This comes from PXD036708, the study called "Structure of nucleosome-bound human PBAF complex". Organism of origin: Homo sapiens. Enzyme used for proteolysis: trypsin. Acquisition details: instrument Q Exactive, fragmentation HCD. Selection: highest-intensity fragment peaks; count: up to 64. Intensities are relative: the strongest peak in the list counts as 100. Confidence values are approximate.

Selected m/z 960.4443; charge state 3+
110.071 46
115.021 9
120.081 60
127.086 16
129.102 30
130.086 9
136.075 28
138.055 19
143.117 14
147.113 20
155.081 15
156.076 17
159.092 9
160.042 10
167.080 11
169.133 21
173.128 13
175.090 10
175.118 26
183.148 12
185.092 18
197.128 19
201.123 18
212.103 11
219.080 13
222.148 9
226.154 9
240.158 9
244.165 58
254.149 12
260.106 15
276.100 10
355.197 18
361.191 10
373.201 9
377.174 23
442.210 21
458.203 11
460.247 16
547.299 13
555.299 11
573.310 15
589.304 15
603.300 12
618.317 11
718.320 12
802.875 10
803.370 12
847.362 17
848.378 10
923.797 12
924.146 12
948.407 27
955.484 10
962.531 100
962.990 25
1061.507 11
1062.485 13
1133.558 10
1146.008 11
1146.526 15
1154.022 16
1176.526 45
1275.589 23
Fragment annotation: 147.113 y1, 244.165 y2, 373.201 y3, 603.300 y5, 718.320 y6, 847.362 y7, 948.407 y8, 1061.507 y9, 1176.526 y10, 1275.589 y11, 1154.022 y20(2+), 260.106 b3, 573.310 b6, 129.102 y1-18, 130.086 y1-17, 226.154 y2-18, 355.197 y3-18, 442.210 b5-18, 555.299 b6-18, 175.090 a2, 120.081 F immonium
Putative IDs:
1. AMGISIPSPVM[Oxidation]ENNFVDLTEDTEEPK: toss-up, 60%
2. AM[Oxidation]GISIPSPVMENNFVDLTEDTEEPK: long shot, 30%
From protein: Bromodomain-containing protein 7 (BRD7, Q9NPI1)
Residues: 614-639
Organism: Homo sapiens